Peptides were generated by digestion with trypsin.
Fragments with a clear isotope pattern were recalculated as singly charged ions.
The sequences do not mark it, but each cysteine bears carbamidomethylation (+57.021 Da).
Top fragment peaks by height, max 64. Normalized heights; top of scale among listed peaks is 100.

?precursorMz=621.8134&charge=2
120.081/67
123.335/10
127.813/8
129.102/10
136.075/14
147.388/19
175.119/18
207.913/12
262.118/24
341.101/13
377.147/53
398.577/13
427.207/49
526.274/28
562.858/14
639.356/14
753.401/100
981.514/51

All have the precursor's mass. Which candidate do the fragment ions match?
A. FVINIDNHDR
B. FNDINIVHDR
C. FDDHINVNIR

It is B, FNDINIVHDR. Ion types: b and y; matched: 2 for A, 8 for B and 1 for C.

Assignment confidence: high, 99%
What each peak is: immonium F = 120.081, y1 = 175.119, b2 = 262.118, b3 = 377.147, y3 = 427.207, y4 = 526.274, y5 = 639.356, y6 = 753.401, y8 = 981.514